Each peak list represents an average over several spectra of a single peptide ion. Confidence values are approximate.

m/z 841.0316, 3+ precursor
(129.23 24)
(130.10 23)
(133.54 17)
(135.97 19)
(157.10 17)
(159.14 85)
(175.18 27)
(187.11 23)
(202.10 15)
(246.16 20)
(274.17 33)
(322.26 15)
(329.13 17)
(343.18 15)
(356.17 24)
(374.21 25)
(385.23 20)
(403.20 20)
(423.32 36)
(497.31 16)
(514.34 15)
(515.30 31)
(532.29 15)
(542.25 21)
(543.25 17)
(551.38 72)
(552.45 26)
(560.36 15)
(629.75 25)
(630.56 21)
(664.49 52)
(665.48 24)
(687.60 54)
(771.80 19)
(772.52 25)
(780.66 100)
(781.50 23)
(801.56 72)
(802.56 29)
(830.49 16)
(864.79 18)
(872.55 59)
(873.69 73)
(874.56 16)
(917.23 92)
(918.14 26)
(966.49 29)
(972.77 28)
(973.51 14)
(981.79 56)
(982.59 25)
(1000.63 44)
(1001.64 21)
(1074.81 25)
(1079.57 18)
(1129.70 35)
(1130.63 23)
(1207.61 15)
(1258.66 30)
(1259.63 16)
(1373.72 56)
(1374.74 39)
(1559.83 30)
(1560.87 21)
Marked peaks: 175.18 [y1+ +R], 322.26 [y2+ +F], 423.32 [y3+ +T], 551.38 [y4+ +Q], 664.49 [y5+ +I], 801.56 [y6+ +H], 872.55 [y7+ +A], 1000.63 [y8+ +Q], 1129.70 [y9+ +E], 1258.66 [y10+ +E], 629.75 [y10++], 1373.72 [y11+ +D], 687.60 [y11++], 1559.83 [y12+ +W], 780.66 [y12++], 873.69 [y13++ +W], 917.23 [y14++ +S], 981.79 [y15++ +E], 1074.81 [y16++ +W], 374.21 [b4+], 560.36 [b5+ +W], 157.10 [y1-H2O+], 972.77 [y15-H2O++], 356.17 [b4-H2O+], 542.25 [b5-H2O+], 532.29 [a5+], 159.14 [W immonium], 552.45 [y4+ 13C], 665.48 [y5+ 13C], 802.56 [y6+ 13C], 1001.64 [y8+ 13C], 1130.63 [y9+ 13C], 1259.63 [y10+ 13C], 1374.74 [y11+ 13C], 1560.87 [y12+ 13C]
Sequence: GDNSWESWWDEEQAHIQTFR - 0.99
Elemental formula: C112H149N31O37
Theoretical neutral mass: 2520.0731 Da
Matched intensity: 70%
Cleavages seen: 16 of 19

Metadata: The analysed material came from Zea mays. Fragmentation used: HCD. Fragment m/z values are accurate only to about 0.5.